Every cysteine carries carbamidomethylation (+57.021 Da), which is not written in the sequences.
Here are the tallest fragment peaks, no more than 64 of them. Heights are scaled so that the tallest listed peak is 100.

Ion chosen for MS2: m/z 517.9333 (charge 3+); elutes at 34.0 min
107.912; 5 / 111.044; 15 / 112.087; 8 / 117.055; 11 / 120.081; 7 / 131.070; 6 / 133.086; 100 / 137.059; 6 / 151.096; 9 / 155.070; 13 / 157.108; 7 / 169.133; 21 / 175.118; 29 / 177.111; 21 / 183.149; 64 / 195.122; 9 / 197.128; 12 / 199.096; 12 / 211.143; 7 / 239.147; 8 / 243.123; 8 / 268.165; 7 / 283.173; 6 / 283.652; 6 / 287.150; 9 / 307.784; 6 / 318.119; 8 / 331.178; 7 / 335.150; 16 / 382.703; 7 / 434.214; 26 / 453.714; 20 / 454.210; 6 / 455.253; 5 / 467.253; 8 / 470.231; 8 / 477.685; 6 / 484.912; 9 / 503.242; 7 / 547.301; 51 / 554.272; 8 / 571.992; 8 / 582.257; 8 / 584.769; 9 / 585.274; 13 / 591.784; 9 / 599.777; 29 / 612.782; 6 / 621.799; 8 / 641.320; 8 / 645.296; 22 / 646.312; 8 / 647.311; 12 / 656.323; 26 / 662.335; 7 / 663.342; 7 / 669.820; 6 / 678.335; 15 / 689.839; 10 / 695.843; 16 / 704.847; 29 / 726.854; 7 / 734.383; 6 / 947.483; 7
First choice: no reliable match
Measured neutral mass: 1550.778 Da

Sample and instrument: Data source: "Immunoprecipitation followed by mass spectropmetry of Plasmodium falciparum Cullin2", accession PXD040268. Species of origin: Plasmodium falciparum 3D7. Sample conditions: material: asexual blood-stage parasites (saponin-isolated); genotype: PfCullin-2-cDDHA knock-in (HA-tagged); treatment: bait PfCullin-2-HA; extract: anti-HA immunoprecipitate. Proteins were cut into peptides with trypsin. These are HCD spectra acquired on Q Exactive HF.